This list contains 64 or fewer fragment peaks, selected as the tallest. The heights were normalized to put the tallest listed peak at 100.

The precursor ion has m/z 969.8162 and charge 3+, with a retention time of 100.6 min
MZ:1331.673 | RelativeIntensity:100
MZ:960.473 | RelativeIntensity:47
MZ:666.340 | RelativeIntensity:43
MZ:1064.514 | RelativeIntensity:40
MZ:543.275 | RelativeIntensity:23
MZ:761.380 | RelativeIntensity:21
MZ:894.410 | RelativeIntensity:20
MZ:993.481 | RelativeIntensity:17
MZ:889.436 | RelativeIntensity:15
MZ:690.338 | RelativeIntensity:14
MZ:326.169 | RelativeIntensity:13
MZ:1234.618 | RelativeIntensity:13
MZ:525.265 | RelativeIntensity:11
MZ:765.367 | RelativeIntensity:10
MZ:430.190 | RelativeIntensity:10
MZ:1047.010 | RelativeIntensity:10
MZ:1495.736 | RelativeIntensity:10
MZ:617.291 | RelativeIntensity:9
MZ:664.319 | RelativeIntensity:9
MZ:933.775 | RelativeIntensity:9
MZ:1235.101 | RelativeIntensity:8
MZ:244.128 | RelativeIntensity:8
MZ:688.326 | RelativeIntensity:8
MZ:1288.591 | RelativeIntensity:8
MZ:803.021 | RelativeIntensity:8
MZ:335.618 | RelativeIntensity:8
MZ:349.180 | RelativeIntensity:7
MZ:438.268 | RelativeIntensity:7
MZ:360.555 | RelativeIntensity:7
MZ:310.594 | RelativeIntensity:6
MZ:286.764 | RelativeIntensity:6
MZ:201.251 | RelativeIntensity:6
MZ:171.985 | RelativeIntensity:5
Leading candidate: [Carbamidomethyl]-VSGELFAQAPVEQYPGIAVETVTDSSR
Confidence: 0.70
Explained peaks: 244.128 is b2, 326.169 is int. PVE, 349.180 is y3, 430.190 is b4, 438.268 is int. PGIAV, 525.265 is b5-H2O, 543.275 is b5, 617.291 is int. PVEQY, 664.319 is y6, 666.340 is y13++, 690.338 is b6, 761.380 is b7, 765.367 is y7, 889.436 is b8, 894.410 is y8, 960.473 is b9, 993.481 is y9, 1064.514 is y10, 1234.618 is y12, 1331.673 is y13

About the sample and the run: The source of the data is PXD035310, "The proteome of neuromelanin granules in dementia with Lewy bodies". The sample material stems from Homo sapiens. Digested with trypsin. Note that the data were acquired on Orbitrap Fusion Lumos with HCD fragmentation.